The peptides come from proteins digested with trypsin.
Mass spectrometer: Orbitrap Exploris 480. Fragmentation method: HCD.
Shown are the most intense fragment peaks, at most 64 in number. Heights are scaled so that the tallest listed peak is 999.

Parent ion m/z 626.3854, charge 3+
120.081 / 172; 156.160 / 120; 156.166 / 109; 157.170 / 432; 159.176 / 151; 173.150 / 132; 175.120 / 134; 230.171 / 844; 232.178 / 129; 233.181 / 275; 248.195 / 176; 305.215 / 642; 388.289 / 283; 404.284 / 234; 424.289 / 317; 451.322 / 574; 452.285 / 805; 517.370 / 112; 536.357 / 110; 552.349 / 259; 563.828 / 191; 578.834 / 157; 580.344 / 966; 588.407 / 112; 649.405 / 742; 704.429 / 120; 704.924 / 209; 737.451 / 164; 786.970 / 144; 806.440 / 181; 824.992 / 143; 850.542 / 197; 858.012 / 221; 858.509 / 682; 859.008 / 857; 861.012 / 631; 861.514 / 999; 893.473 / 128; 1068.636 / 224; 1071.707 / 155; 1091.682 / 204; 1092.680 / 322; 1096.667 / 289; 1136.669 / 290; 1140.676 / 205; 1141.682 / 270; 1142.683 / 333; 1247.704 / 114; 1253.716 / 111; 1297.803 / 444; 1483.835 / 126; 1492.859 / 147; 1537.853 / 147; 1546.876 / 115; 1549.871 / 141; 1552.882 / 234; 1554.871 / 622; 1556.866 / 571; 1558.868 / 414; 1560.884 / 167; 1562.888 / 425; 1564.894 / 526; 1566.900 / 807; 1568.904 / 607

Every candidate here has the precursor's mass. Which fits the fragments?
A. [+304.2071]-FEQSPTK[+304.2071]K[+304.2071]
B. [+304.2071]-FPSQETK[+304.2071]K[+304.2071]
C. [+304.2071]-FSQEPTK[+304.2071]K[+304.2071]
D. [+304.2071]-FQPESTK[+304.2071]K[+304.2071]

The answer is D. Matched fragment ions of the b and y series: 3 for A, 3 for B, 3 for C and 9 for D.

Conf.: high
Fragment ions: immonium F 120.081, intact tag 305.215, a(1) 424.289, y(1) 451.322, b(1) 452.285, y(4)^2 536.357, a(2) 552.349, b(2) 580.344, y(6)^2 649.405, y(7)-18^2 704.429, y(7)-17^2 704.924, b(4) 806.440, b(5) 893.473, y(4) 1071.707, y(6) 1297.803